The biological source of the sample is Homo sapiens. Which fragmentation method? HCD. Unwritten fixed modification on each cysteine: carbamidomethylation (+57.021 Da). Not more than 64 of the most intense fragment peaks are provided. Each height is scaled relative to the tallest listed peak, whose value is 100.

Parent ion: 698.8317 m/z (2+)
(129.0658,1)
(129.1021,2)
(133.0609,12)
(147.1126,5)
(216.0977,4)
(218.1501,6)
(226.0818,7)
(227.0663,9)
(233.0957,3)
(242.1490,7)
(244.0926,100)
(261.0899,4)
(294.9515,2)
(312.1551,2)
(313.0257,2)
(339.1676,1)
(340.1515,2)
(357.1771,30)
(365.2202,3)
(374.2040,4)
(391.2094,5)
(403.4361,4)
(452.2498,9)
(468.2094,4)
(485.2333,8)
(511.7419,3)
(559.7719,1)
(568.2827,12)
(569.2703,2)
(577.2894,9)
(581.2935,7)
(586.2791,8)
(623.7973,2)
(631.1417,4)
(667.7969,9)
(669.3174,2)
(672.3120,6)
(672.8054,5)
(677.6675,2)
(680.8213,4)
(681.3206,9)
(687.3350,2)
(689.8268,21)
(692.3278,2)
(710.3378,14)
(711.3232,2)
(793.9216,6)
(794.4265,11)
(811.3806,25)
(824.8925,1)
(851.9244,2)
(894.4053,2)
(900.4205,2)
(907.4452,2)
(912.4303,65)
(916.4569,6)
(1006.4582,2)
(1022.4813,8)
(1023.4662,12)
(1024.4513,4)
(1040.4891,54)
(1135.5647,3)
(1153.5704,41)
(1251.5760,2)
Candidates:
1. DQLQTTEESFAK [confident, 99%]
Error: -2.1 ppm; Share of listed intensity explained: 77%; Bond coverage: 10 of 11; Protein match: Protocadherin alpha-4 (PCDHA4, Q9UN74); Organism: Homo sapiens; Measured neutral mass: 1395.649 Da; Residues whose order the peaks leave open: D1-Q2
Labelled peaks: 147.1126 -> y1, 218.1501 -> y2, 365.2202 -> y3, 452.2498 -> y4, 581.2935 -> y5, 710.3378 -> y6, 811.3806 -> y7, 912.4303 -> y8, 1040.4891 -> y9, 1153.5704 -> y10, 577.2894 -> y10 2+, 244.0926 -> b2, 357.1771 -> b3, 485.2333 -> b4, 586.2791 -> b5, 687.3350 -> b6, 129.1021 -> y1-H2O, 692.3278 -> y6-H2O, 1022.4813 -> y9-H2O, 1023.4662 -> y9-NH3, 511.7419 -> y9-H2O 2+, 1135.5647 -> y10-H2O, 226.0818 -> b2-H2O, 227.0663 -> b2-NH3, 339.1676 -> b3-H2O, 340.1515 -> b3-NH3, 468.2094 -> b4-NH3, 669.3174 -> b6-H2O, 216.0977 -> a2, 689.8268 -> precursor-H2O 2+, 242.1490 -> int QL